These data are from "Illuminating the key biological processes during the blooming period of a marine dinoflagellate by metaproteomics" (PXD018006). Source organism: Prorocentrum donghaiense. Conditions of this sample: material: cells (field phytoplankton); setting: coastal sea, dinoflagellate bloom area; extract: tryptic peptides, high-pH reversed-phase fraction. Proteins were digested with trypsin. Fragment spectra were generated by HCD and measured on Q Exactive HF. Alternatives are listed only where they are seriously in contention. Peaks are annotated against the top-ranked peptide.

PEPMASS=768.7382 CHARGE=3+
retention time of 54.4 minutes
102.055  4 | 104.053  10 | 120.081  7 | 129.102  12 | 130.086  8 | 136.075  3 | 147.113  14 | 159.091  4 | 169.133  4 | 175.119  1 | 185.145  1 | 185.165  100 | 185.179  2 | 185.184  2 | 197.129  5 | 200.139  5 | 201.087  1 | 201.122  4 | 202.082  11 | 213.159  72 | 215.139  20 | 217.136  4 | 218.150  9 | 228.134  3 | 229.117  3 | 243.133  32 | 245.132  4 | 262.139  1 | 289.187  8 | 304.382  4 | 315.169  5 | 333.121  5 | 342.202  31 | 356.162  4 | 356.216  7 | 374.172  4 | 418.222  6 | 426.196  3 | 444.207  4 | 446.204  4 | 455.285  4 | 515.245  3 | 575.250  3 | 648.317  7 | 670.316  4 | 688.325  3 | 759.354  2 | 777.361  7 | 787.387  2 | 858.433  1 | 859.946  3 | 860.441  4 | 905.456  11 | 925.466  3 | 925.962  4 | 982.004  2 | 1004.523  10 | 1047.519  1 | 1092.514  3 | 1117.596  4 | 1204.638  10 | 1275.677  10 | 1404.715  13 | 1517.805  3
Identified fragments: none made
Rank 1: none found
Measured neutral mass: 2303.193 Da